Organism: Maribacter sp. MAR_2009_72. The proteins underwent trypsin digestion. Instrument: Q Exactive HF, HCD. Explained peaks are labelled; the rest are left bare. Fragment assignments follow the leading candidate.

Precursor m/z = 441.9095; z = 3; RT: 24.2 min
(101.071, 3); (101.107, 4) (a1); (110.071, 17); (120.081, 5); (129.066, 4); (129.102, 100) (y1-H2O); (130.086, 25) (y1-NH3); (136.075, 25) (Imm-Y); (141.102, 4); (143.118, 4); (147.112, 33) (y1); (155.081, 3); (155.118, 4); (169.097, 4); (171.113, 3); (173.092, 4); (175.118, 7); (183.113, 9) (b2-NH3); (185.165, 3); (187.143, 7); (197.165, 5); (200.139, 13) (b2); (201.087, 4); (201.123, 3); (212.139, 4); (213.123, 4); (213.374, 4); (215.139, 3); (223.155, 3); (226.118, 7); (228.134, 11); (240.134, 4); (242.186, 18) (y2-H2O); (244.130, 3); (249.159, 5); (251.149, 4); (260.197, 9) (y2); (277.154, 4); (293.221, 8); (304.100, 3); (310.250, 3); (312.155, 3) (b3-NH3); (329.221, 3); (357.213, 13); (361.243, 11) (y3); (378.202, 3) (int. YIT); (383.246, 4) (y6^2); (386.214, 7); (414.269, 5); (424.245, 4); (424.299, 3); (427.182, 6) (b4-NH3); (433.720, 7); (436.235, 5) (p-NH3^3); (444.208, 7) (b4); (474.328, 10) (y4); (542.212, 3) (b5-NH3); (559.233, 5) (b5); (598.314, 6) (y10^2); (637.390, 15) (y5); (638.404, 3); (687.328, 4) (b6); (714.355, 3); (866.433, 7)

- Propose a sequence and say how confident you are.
  KAEDDKYITIK, confident

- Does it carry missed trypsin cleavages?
  No cut occurred after K1 and K6, so the count is 2.